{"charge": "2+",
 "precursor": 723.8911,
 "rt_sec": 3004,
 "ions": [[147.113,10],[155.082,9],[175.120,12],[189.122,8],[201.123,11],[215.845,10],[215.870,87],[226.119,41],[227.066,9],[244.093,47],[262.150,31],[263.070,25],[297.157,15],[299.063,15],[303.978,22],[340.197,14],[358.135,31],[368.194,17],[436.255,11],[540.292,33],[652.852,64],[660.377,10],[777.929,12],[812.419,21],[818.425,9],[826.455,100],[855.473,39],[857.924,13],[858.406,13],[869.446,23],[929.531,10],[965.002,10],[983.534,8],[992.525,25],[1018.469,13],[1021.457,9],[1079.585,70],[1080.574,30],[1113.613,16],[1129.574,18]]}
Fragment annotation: y1 (175.120); y2 (262.150); y7 (812.419); y8 (869.446); y10 (1079.585); y10 2+ (540.292); y13 2+ (652.852); b4 (297.157); b5 (368.194); a5 (340.197); internal APG (226.119); internal PQPL (436.255)
Best candidate: AAPGAPLGPQPLDSR (0.99)
Molecular formula: C63H103N19O20
Calculated monoisotopic mass: 1445.7627 Da
Precursor mass error: +3.4 ppm
Cleavages seen: 7 of 14
Species: Bos taurus
Measured neutral mass: 1445.768 Da

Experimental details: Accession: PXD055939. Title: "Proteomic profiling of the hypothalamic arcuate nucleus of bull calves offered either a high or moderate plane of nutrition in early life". Sample species: Bos taurus. Recorded for this sample: material: hypothalamic arcuate nucleus. The protease here was trypsin. Spectra from Q Exactive HF, fragmentation method HCD.